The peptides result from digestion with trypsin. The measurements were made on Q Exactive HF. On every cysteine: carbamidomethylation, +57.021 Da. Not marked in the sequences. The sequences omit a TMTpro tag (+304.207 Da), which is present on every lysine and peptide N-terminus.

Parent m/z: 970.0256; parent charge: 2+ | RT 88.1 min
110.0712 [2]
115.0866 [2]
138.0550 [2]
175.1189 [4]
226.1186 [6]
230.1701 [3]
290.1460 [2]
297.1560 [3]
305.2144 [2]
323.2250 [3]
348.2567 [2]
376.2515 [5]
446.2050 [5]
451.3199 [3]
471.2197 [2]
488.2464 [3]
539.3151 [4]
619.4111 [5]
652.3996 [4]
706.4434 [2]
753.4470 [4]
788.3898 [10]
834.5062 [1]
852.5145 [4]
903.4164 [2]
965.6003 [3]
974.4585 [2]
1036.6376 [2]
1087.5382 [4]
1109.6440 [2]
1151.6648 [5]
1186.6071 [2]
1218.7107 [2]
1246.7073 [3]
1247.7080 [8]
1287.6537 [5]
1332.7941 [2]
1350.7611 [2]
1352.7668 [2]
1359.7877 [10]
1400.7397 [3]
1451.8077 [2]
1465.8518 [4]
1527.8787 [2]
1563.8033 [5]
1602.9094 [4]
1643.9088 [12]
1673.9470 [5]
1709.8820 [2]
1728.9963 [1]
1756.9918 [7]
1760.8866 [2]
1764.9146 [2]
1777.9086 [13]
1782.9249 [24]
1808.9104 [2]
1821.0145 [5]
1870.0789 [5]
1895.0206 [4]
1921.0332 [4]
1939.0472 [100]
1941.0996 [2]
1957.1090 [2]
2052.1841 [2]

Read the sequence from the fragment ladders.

With a charge of 2+, the precursor at m/z 970.0256 amounts to 1938.037 Da as a neutral molecule.

Series: y; read from: C-terminus; start: water plus a proton (19.018):
y1 175.1189: +156.1011 = R
y2 290.1460: +115.0271 = perhaps D
y4 488.2464: +198.1004 = possibly P + T
y(n) 788.3898: +300.1434 = a gap, not read here
y(n) 903.4164: +115.0266 = D
y(n) 974.4585: +71.0421 = A
y(n) 1087.5382: +113.0797 = L/I
y(n) 1186.6071: +99.0689 = V
y(n) 1287.6537: +101.0466 = T
y(n) 1400.7397: +113.0860 = L/I
y(n) 1563.8033: +163.0636 = Y
Subtract the last y ion from the whole peptide (MH+): 375.24 = A with the terminal +304.21

For the b series, read from the N-terminus and start from a proton (1.007):
b1 376.2515: +375.2442 = A with the terminal +304.21
b2 539.3151: +163.0636 = Y
b3 652.3996: +113.0845 = L/I
b4 753.4470: +101.0474 = T
b5 852.5145: +99.0675 = V
b6 965.6003: +113.0858 = L/I
b7 1036.6376: +71.0373 = A
b8 1151.6648: +115.0272 = D
b10 1350.7611: +199.0963 = possibly A + Q
b11 1451.8077: +101.0466 = T

The steps fix AYLTVLAD[199.0963]T[198.1004][115.0271]R, where a mass stands for residues that they leave open. L = Leu or Ile.

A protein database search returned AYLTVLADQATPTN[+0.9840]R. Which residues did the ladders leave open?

199.0963 Da is QA, whose residues add up to 199.096.
198.1004 Da is PT, whose residues add up to 198.100.
115.0271 Da is N[+0.9840], whose residues add up to 115.027.
Peptide mass: 1938.038 Da (calculated).

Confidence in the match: 0.99
Annotation:
prec	1939.0472
y7	788.3898
b1	376.2515
y12	1287.6537
y14	1563.8033
b8	1151.6648
y1	175.1189
b2	539.3151
b5	852.5145
y10	1087.5382
b3	652.3996
b4	753.4470
b6	965.6003
y13	1400.7397
y4	488.2464
y9	974.4585
y11	1186.6071
b11	1451.8077
b10	1350.7611
whole tag	305.2144
y2	290.1460
a1	348.2567
b7	1036.6376
y4-NH3	471.2197
y8	903.4164
b5-H2O	834.5062